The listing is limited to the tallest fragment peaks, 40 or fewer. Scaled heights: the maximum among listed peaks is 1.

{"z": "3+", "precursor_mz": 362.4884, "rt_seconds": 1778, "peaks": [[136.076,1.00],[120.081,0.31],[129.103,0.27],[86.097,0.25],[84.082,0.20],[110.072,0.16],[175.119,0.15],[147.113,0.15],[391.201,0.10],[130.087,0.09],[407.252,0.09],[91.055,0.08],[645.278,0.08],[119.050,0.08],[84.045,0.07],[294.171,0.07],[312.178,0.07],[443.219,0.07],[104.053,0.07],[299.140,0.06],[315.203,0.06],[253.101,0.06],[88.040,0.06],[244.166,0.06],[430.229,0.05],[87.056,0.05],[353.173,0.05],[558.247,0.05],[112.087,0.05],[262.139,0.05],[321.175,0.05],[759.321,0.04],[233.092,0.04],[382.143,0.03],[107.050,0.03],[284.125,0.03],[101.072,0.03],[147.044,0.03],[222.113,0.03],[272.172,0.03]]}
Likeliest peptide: YYNSDMHR (99%)
PTMs: none | Chemical formula: C46H64N14O15S | Calculated mass: 1084.4396 Da | Precursor error: +3.4 ppm | Bond coverage: 6 of 7 | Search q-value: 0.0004 | Protein: Spermidine synthase (Srm, Q64674) | Protein positions: 278-285 | Species: Mus musculus
Ions assigned: 87.056 is immonium N; 88.040 is immonium D; 104.053 is immonium M; 110.072 is immonium H; 112.087 is immonium R-NH3; 136.076 is immonium Y; 175.119 is y1; 222.113 is y3(2+); 299.140 is a2; 312.178 is y2; 443.219 is y3; 558.247 is y4; 645.278 is y5; 759.321 is y6

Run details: The biological material was derived from Mus musculus. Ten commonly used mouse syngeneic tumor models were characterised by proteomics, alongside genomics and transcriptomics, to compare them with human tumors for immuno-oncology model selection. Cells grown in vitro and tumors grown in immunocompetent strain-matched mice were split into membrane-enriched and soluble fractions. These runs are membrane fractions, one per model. Conditions of this sample: strain: A20; tumor type: B cell lymphoma; extract: membrane-enriched fraction. Enzyme used for proteolysis: trypsin. Precursors were fragmented using HCD; instrument: Q Exactive.